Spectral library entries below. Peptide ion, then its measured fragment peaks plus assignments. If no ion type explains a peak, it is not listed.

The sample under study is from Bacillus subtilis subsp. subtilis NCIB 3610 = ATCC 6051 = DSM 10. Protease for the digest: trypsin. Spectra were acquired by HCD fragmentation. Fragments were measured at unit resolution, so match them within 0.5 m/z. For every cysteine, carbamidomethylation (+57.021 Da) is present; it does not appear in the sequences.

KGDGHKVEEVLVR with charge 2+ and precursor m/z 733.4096
372.95/0.29 (y6++)
478.00/0.29 (b5-NH3)
486.23/0.46 (y4)
495.17/0.66 (b5)
597.21/0.47 (y5-H2O or b11++)
725.20/1.00 (p-NH3++)
744.23/0.46 (y6)
843.38/0.69 (y7)
971.38/0.33 (y8)
Estimated confidence: almost certain, 99%

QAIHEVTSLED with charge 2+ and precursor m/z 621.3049
245.11/1.00 (y2-H2O)
263.15/0.17 (y2)
433.21/0.11 (b4-NH3)
450.11/0.11 (b4)
561.13/0.09 (b5-H2O)
562.20/0.26 (b5-NH3)
579.26/0.18 (b5)
660.25/0.10 (b6-H2O)
661.21/0.20 (b6-NH3)
678.25/0.25 (b6)
761.25/0.12 (b7-H2O)
779.23/0.13 (b7)
848.42/0.39 (b8-H2O)
849.56/0.17 (b8-H2O iso1)
866.38/0.25 (b8)
867.42/0.08 (b8 iso1)
961.40/0.15 (b9-H2O)
Estimated confidence: almost certain, 99%

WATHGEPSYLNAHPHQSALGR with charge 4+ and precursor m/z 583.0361
345.27/0.09 (y3)
390.07/0.12 (b7++)
416.20/0.12 (y4)
496.26/0.12 (b4)
501.86/0.24 (y9++)
503.26/0.24 (y5)
537.66/0.15 (y10++)
594.62/0.68 (y11++)
631.33/0.22 (y6)
651.30/0.68 (y12++)
682.30/0.23 (b6)
732.76/0.31 (b13++ or y13++)
776.31/0.19 (y14++)
824.90/0.25 (y15++)
865.44/1.00 (y8)
917.95/0.10 (y17++)
1029.37/0.10 (b9)
Estimated confidence: almost certain, 99%